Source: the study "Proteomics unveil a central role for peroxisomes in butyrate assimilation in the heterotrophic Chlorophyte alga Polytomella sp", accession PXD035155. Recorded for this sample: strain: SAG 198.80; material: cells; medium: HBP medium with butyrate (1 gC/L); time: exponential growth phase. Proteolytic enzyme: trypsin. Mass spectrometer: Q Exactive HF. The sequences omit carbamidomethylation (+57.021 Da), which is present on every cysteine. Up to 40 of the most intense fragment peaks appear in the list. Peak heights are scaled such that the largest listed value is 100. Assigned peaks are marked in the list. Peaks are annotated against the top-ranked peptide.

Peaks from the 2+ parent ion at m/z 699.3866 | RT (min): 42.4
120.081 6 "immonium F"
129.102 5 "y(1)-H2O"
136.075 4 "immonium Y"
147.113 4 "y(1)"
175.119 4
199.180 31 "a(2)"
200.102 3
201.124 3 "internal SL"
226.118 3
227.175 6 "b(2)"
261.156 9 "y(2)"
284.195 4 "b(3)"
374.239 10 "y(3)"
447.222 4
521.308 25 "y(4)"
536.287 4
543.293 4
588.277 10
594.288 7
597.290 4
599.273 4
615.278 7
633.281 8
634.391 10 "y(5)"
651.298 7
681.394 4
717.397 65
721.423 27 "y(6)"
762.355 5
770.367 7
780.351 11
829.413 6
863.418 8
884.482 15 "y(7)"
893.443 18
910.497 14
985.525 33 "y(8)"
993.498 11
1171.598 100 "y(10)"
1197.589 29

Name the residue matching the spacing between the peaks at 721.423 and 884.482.
Observed 163.059, residue mass 163.063, matched to tyrosine (Y).

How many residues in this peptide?
Length: 12 residues.

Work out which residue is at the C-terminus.
Residue: lysine (K).

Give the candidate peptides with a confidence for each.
{"LIGETYSLFLNK": 0.99}